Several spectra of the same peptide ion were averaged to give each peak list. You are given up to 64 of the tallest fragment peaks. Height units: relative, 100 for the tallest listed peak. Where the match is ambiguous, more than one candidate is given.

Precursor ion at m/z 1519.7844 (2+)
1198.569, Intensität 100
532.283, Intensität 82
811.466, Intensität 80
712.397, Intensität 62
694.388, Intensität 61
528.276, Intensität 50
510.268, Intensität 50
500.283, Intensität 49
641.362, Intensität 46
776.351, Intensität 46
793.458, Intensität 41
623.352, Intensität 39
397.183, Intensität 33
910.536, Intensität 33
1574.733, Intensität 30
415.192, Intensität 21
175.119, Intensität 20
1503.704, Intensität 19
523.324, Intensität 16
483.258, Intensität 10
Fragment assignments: 175.119 [y_1], 397.183 [b_6-H2O], 415.192 [b_6], 500.283 [a_7], 510.268 [b_7-H2O], 528.276 [b_7], 532.283 [y_5], 623.352 [b_8-H2O], 641.362 [b_8], 694.388 [b_9-H2O], 712.397 [b_9], 776.351 [y_7], 793.458 [b_10-H2O], 811.466 [b_10], 910.536 [b_11], 1198.569 [y_11], 1503.704 [y_14], 1574.733 [y_15]
Possible peptides:
* SGVGGGILAVVPGVMGIAAFSPPLDEDGNSVR: 90%
Theoretical neutral mass: 3037.5543 Da; Matched intensity: 97%; Bond coverage: 12 of 31; Protein match: Glutaminase 1 (glsA1, P77454); Residues the ladder does not order: S1-G6, P12-I17, A19-S21, P22-D25, E26-D27, G28-V31

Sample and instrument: The analysed material came from Escherichia coli. Fragmentation type: HCD.